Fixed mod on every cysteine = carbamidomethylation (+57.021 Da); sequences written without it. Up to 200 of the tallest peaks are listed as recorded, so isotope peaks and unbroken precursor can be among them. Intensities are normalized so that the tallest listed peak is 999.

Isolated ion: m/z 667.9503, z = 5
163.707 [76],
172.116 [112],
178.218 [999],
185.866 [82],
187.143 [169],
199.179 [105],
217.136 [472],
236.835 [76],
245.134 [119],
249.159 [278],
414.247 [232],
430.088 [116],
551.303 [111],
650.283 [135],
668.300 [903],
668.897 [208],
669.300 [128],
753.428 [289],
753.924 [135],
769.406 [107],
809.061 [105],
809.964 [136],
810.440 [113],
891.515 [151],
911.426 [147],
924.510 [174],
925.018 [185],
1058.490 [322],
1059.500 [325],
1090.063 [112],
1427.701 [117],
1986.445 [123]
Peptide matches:
  MIQDGKGDVTITNDGATILK[GG]QMQVLHPAAR (0.60)
Interpreted peaks:
- a2, 217.14
- b2, 245.13
- y4, 414.25
- y5, 551.30
- y12²⁺, 753.43
- y12²⁺ iso1, 753.92
- y13²⁺, 809.96
- y8, 891.52
- y16²⁺, 924.51
- y16²⁺ iso1, 925.02

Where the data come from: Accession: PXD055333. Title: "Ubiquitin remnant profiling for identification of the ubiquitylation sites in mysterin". Sample species: Homo sapiens. Conditions of this sample: strain: HEK293T; material: cells; genotype: mysterin RING finger and RZ finger mutant (H4014N/H4509A) overexpression; extract: K-ε-GG ubiquitin remnant peptide enrichment. Proteins were cut into peptides with trypsin. Instrument: Orbitrap Fusion Lumos; fragmentation: HCD.